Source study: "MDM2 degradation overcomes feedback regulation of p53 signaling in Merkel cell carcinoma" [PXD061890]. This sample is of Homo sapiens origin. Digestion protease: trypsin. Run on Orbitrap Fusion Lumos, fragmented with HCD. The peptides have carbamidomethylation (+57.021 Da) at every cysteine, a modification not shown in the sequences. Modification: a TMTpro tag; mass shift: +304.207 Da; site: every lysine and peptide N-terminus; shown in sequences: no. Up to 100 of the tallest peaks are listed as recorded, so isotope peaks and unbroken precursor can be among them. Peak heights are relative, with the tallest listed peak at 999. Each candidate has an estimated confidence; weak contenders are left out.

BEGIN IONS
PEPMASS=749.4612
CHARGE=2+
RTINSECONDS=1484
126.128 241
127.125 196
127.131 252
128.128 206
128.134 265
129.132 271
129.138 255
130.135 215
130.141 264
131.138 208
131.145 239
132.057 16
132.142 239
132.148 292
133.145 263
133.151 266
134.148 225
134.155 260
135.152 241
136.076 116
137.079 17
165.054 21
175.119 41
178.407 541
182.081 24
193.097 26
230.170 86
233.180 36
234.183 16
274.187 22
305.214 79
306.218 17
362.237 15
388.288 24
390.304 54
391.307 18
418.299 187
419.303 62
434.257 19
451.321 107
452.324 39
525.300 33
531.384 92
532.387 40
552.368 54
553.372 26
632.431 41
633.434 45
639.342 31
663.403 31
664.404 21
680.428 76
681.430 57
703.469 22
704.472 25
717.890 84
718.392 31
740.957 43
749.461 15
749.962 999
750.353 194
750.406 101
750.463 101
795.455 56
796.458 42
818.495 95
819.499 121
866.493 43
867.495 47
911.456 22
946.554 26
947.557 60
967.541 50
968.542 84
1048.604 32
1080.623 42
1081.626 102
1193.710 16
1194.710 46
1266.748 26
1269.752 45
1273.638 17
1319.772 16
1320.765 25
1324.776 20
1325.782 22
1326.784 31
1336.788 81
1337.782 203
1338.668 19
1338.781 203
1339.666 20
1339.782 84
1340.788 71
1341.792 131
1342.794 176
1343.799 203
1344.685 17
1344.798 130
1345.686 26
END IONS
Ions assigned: 451.321 (y1), 552.368 (y2), 680.428 (y3), 795.455 (y4), 866.493 (y5), 967.541 (y6), 1080.623 (y7), 418.299 (b1), 531.384 (b2), 632.431 (b3), 703.469 (b4), 818.495 (b5), 946.554 (b6), 663.403 (y3-17), 390.304 (a1), 749.461 (parent(2+)), 305.214 (cleaved tag), 126.128 (tag reporter), 127.125 (tag reporter), 127.131 (tag reporter), 128.128 (tag reporter), 128.134 (tag reporter), 129.132 (tag reporter), 129.138 (tag reporter), 130.135 (tag reporter), 130.141 (tag reporter), 131.138 (tag reporter), 131.145 (tag reporter), 132.142 (tag reporter), 132.148 (tag reporter), 133.145 (tag reporter), 133.151 (tag reporter), 134.148 (tag reporter), 134.155 (tag reporter), 135.152 (tag reporter), 306.218 (cleaved tag iso1), 391.307 (a1 iso1), 419.303 (b1 iso1), 452.324 (y1 iso1), 532.387 (b2 iso1), 553.372 (y2 iso1), 664.404 (y3-17 iso1), 681.430 (y3 iso1), 796.458 (y4 iso1), 867.495 (y5 iso1)
First choice: LLTADQTK - 0.99
PTMs: only the fixed ones; Theoretical neutral mass: 1496.9059 Da; Explained intensity: 55%; Cleavages seen: 7 of 7; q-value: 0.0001; From protein: Serine/threonine-protein kinase LMTK2 (LMTK2, Q8IWU2); Species: Homo sapiens; Precursor neutral mass: 1496.908 Da